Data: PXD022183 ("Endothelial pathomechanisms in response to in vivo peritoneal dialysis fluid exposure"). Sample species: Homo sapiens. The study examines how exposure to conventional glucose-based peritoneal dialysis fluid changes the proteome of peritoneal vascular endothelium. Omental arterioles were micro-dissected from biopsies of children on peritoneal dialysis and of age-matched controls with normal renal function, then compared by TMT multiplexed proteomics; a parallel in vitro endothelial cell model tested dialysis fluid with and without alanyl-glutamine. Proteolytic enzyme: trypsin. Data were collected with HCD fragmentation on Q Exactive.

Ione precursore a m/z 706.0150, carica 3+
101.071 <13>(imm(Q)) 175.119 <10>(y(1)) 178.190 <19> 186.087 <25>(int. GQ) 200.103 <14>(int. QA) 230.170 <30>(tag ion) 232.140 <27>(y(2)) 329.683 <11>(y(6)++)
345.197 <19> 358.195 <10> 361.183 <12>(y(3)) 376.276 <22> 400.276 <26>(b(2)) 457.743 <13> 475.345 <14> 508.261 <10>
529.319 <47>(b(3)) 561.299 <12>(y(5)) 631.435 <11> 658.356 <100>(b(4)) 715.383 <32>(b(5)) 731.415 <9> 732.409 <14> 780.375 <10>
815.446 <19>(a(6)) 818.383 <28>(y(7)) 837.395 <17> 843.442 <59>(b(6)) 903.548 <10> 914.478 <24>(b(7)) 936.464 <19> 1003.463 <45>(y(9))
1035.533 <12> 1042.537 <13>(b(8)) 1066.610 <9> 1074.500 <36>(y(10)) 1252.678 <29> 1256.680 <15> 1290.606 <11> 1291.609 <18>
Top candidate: [+229.1629]-GLEEGQAQAGQC[+57.0215]PSLEGR
Posterior probability: 99%
Competing matches: none
Chemical formula: C83[13C]4H143N26[15N]O32S | Precursor error: +0.7 ppm | Intensity explained: 67% | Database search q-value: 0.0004 | Protein match: EMILIN-1 (EMILIN1, Q9Y6C2) | Observed mass: 2115.023 Da
Looks chimeric with: [+229.1629]-DYSGQGVVK[+229.1629] (2+, m/z 705.90): 376.276 (y(1)) | 475.345 (y(2)) | 508.261 (b(2)) | 631.435 (y(4)) | 780.375 (b(5)) | 837.395 (b(6)) | 903.548 (y(7)) | 936.464 (b(7)) | 1035.533 (b(8)) | 1066.610 (y(8))